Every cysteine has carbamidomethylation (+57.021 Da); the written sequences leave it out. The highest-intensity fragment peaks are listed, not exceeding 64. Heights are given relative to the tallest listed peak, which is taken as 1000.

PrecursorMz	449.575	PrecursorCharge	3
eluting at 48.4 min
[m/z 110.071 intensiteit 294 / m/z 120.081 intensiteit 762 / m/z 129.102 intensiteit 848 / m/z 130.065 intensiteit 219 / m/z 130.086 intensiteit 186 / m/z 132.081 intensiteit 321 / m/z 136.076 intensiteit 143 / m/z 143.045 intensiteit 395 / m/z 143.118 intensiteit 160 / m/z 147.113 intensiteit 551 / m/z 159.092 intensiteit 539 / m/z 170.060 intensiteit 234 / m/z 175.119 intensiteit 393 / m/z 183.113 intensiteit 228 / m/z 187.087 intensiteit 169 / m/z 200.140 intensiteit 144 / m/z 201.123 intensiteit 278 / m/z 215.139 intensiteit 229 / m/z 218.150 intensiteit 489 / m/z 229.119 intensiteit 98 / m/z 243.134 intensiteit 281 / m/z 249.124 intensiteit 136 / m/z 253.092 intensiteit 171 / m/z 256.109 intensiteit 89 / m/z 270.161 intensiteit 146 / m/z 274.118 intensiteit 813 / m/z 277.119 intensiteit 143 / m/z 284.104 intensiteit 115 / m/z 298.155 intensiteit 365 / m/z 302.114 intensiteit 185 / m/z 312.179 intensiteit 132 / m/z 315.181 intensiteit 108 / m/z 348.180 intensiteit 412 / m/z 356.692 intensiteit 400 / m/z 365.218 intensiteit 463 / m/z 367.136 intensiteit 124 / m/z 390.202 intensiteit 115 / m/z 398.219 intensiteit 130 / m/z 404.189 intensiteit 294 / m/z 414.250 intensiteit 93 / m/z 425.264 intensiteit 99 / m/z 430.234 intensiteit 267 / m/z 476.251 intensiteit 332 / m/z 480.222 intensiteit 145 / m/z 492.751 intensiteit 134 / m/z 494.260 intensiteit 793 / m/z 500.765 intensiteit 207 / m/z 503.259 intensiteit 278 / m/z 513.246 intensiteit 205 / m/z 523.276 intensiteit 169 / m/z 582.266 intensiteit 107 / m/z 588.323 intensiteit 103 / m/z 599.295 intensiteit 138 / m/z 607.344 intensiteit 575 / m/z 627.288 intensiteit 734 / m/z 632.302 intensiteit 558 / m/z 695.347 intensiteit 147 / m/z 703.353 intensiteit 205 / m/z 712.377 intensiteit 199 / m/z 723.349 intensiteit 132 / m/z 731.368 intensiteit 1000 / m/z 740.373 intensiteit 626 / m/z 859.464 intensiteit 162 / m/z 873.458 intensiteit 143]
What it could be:
#1 FLHDNIIEFAK (0.99)
Modified residues: none; Theoretical neutral mass: 1345.7030 Da; Intensity explained: 45%; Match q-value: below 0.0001; Observed mass: 1345.703 Da; Residues whose order the peaks leave open: F1-H3
Assignments: 147.113 is y1; 218.150 is y2; 365.218 is y3; 183.113 is y3^2; 494.260 is y4; 607.344 is y5; 398.219 is b3; 513.246 is b4; 627.288 is b5; 740.373 is b6; 129.102 is y1-H2O; 130.086 is y1-NH3; 200.140 is y2-H2O; 201.123 is y2-NH3; 476.251 is y4-H2O; 723.349 is b6-NH3; 599.295 is a5; 712.377 is a6; 367.136 is int. HDN; 390.202 is int. IEF; 480.222 is int. LHDN; 110.071 is imm H; 120.081 is imm F
Probable co-eluting peptide: DWWKVEVNDR (3+), giving 175.119 is y1; 302.114 is b2; 404.189 is y3; 503.259 is y4; 632.302 is y5; 731.368 is y6; 859.464 is y7

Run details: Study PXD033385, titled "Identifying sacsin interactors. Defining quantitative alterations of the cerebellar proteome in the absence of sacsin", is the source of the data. Species listed for the study: Homo sapiens and Mus musculus. Sample conditions: strain: C57BL/6; material: cerebellum; genotype: Sacs knockout; extract: whole tissue lysate (8 M urea); method: Orbitrap Exploris 480. Digestion was done with trypsin. MS2 fragmentation method: HCD.